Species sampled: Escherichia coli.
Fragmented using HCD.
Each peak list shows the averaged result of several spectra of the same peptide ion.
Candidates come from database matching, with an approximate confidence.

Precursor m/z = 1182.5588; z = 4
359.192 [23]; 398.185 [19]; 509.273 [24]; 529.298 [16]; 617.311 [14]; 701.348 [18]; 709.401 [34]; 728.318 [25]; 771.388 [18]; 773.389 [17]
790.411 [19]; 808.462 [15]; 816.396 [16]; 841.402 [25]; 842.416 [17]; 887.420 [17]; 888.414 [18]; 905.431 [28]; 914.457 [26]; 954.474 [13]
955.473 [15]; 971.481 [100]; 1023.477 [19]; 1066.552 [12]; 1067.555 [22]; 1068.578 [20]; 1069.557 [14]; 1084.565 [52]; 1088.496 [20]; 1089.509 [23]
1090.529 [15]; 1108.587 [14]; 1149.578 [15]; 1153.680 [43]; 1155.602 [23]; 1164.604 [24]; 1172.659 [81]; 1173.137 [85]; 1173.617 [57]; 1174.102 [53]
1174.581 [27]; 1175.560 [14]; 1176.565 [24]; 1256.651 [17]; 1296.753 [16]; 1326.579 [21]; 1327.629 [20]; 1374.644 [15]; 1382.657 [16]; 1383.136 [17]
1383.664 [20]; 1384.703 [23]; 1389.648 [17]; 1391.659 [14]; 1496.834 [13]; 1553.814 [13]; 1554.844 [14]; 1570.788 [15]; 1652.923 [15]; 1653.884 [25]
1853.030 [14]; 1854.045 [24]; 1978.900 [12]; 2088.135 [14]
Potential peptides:
1. LTNFSNLDPDM(ox)LNKPFDPN(deam)N(deam)DYSIPYIWGATAIGVNGDAVDPK (0.50)
2. LTNFSNLDPDM(ox)LN(deam)KPFDPN(deam)NDYSIPYIWGATAIGVNGDAVDPK (0.20)
3. LTNFSNLDPDM(ox)LN(deam)KPFDPNN(deam)DYSIPYIWGATAIGVNGDAVDPK (0.20)
The fragments leave the site open.
Taxon: Escherichia coli
Annotation (first sequence): y10 971.481, y11 1084.565, b8 905.431, y9 914.457, y12 1155.602, y15 1384.703, y3 359.192, b7 790.411, b8-NH3 888.414, y7 701.348, y13 1256.651, b7-NH3 773.389, b8-H2O 887.420, y5 529.298, y16 1570.788, PYIWG internal 617.311, y11-H2O 1066.552, b17 1978.900